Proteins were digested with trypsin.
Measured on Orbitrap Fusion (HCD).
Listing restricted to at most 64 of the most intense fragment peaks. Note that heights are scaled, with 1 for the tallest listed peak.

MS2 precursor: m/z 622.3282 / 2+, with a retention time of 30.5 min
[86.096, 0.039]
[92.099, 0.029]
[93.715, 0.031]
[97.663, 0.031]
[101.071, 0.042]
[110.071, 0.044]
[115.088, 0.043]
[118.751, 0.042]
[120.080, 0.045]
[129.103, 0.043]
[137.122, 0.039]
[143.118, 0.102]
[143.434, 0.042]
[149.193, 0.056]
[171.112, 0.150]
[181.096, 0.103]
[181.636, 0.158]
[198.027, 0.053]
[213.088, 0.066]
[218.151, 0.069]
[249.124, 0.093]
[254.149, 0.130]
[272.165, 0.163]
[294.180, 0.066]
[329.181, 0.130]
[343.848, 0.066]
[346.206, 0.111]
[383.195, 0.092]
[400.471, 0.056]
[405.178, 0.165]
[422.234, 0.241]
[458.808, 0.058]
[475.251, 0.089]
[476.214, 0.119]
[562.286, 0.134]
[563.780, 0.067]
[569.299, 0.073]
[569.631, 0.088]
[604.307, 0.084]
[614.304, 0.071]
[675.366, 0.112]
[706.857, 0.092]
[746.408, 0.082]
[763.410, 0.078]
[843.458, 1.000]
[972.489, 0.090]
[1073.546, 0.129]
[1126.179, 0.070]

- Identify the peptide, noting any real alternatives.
  VATEPAISSSGPK [99%]

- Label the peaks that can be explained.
  86.10 is L/I immonium | 129.10 is y_1-H2O | 143.12 is a_2 | 171.11 is b_2 | 254.15 is b_3-H2O | 272.17 is b_3 | 329.18 is y_7-H2O++ | 383.20 is b_4-H2O | 422.23 is y_9++ | 475.25 is y_5 | 562.29 is y_6 | 563.78 is y_12-H2O++ | 569.30 is b_6 | 675.37 is y_7 | 746.41 is y_8 | 843.46 is y_9 | 972.49 is y_10 | 1073.55 is y_11

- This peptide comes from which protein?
  Threonine--tRNA ligase, chloroplastic/mitochondrial 2 (EMB2761, F4IFC5), residues 49 to 61 (shared; other genes: 4).